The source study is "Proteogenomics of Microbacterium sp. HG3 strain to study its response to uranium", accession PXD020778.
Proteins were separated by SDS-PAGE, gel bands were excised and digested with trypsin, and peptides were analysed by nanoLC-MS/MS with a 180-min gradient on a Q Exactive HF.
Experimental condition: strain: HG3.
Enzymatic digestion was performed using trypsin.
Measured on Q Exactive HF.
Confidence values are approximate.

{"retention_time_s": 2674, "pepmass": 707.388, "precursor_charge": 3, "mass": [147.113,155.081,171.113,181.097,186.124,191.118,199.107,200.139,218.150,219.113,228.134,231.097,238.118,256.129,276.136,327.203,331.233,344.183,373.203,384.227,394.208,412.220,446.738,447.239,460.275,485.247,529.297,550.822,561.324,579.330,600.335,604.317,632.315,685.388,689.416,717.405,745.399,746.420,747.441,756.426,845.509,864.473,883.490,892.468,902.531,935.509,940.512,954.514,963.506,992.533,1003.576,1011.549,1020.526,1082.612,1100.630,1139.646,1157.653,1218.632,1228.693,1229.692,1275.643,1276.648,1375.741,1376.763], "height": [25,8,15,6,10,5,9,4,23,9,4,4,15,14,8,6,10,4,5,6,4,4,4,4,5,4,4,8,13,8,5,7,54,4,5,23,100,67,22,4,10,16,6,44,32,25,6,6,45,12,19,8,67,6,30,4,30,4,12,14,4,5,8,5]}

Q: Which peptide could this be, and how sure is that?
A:
1. RPSGSFIFAGPTGVGKTELAK, probability 0.99

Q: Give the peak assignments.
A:
745.399 → b(7)
1020.526 → b(10)
632.315 → b(6)
963.506 → b(9)
892.468 → b(8)
902.531 → y(9)
1100.630 → y(11)
1157.653 → y(12)
147.113 → y(1)
935.509 → a(9)
717.405 → a(7)
218.150 → y(2)
1003.576 → y(10)
864.473 → a(8)
171.113 → int. PT-CO
238.118 → int. GPT-H2O
256.129 → int. GPT
1229.692 → y(13) M+1
561.324 → y(5)
1228.693 → y(13)
992.533 → a(10)
845.509 → y(8)
186.124 → int. GK
331.233 → y(3)
219.113 → int. FA
199.107 → int. PT
550.822 → y(11)^2+
155.081 → int. GP
579.330 → y(12)^2+
276.136 → int. FAG
604.317 → a(6)
181.097 → int. PT-H2O
1082.612 → y(11)-H2O
191.118 → int. FA-CO
373.203 → b(7)^2+
460.275 → y(4)
689.416 → y(6)
1276.648 → b(13) M+1
412.220 → int. PTGVG
1139.646 → y(12)-H2O
200.139 → y(2)-H2O
447.239 → b(8)^2+ M+1
446.738 → b(8)^2+
231.097 → int. TE
485.247 → b(5)
1275.643 → b(13)
344.183 → int. TEL
1218.632 → b(12)

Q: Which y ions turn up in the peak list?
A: y1, y2, y3, y4, y5, y6, y8, y9, y10, y11, y12 and y13.

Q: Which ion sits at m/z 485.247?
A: m/z: 485.247 | Ion: b(5) | Description: the first 5 residues (RPSGS), charge 1+

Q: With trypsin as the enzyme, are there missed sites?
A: The sequence shows 1: after K16.